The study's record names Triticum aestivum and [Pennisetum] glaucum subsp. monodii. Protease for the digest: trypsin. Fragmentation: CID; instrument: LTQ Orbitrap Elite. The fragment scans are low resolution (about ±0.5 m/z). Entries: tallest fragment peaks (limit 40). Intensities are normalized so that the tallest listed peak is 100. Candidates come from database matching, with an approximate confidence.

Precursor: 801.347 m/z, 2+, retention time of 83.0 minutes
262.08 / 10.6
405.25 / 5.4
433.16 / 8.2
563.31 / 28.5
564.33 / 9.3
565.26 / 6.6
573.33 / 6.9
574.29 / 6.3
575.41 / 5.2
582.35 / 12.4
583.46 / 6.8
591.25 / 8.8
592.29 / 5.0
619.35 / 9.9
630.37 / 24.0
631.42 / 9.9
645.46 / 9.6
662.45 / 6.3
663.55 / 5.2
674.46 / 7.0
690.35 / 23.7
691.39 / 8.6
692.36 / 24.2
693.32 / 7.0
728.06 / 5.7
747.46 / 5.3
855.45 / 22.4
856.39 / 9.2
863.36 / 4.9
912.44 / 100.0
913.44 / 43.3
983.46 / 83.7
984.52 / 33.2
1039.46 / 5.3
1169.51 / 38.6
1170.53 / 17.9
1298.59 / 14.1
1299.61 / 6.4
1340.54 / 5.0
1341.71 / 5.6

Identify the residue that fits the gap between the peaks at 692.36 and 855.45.
The residue mass of tyrosine (Y) is 163.06, which matches the gap of 163.09.

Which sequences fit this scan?
FGVEWAGYEGEDSR
Probability: 0.99

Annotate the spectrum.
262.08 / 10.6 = y2
405.25 / 5.4 = a4
433.16 / 8.2 = b4
563.31 / 28.5 = y5
564.33 / 9.3 = y5 isotope
565.26 / 6.6 = n/a
573.33 / 6.9 = n/a
574.29 / 6.3 = n/a
575.41 / 5.2 = n/a
582.35 / 12.4 = n/a
583.46 / 6.8 = n/a
591.25 / 8.8 = a5
592.29 / 5.0 = n/a
619.35 / 9.9 = b5
630.37 / 24.0 = n/a
631.42 / 9.9 = n/a
645.46 / 9.6 = n/a
662.45 / 6.3 = a6
663.55 / 5.2 = n/a
674.46 / 7.0 = y6-H2O
690.35 / 23.7 = b6
691.39 / 8.6 = b6 isotope
692.36 / 24.2 = y6
693.32 / 7.0 = y6 isotope
728.06 / 5.7 = y13++
747.46 / 5.3 = b7
855.45 / 22.4 = y7
856.39 / 9.2 = y7 isotope
863.36 / 4.9 = n/a
912.44 / 100.0 = y8
913.44 / 43.3 = y8 isotope
983.46 / 83.7 = y9
984.52 / 33.2 = y9 isotope
1039.46 / 5.3 = b9
1169.51 / 38.6 = y10
1170.53 / 17.9 = y10 isotope
1298.59 / 14.1 = y11
1299.61 / 6.4 = y11 isotope
1340.54 / 5.0 = b12
1341.71 / 5.6 = n/a

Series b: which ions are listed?
b4, b5, b6, b7, b9 and b12.

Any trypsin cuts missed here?
Missed sites: 0.

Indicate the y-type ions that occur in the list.
y2, y5, y6, y7, y8, y9, y10, y11 and y13.